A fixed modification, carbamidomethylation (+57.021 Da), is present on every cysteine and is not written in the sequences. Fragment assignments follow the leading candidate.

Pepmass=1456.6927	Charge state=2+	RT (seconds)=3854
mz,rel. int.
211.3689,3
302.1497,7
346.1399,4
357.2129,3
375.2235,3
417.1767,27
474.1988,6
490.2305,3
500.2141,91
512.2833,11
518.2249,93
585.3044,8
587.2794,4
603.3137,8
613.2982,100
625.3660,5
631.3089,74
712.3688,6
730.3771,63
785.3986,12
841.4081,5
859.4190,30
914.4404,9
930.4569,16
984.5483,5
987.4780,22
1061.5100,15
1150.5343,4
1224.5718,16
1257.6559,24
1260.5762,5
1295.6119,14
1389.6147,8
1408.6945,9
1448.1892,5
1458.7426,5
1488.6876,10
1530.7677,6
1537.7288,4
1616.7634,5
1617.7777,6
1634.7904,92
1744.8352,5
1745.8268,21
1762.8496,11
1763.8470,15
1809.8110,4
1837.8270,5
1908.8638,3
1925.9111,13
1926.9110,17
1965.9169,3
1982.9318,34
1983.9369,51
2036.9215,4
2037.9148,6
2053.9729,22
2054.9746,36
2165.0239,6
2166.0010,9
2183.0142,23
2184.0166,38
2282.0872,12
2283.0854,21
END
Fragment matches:
mz,ion
375.22,y3
512.28,y4
625.37,y5
785.40,y6
914.44,y7
1061.51,y8
1224.57,y9
1295.61,y10
1408.69,y11
1537.73,y12
1634.79,y13
1762.85,y14
1925.91,y15
1982.93,y16
2053.97,y17
2183.01,y18
2282.09,y19
302.15,b3
417.18,b4
518.22,b5
631.31,b6
730.38,b7
859.42,b8
930.46,b9
987.48,b10
1150.53,b11
1617.78,b15
357.21,y3-H2O
1744.84,y14-H2O
1745.83,y14-NH3
1965.92,y16-NH3
2166.00,y18-NH3
500.21,b5-H2O
613.30,b6-H2O
712.37,b7-H2O
841.41,b8-H2O
490.23,a5
603.31,a6
1448.19,p-NH3++
1763.85,y14 isotope
1926.91,y15 isotope
1983.94,y16 isotope
2054.97,y17 isotope
2184.02,y18 isotope
2283.09,y19 isotope
Suggested sequence: (+26.02)-AGFDTLVEAGYQPELAYFECLHEVK [strong]
Mods: an acetaldehyde adduct on the N-terminus
Precursor mass error: -1.0 ppm
Intensity explained: 90%
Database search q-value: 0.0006
Protein's organism: Synechocystis sp.
Observed mass: 2911.371 Da
Order taken from the database: A1-F3, E23-K25

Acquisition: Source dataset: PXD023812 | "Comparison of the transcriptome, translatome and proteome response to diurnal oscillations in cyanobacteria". Origin (species): Synechocystis sp. PCC 6803 substr. GT-I. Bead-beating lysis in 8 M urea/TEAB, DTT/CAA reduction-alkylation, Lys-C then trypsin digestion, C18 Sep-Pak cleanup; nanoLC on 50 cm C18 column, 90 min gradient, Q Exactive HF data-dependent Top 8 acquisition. Sample details: strain: PCC 6803 substrain GT-I; material: cells; medium: BG-11; setting: turbidostat photobioreactor, artificial day-night light regime, 7% CO2. Protease used: trypsin. Setup: Q Exactive HF, HCD.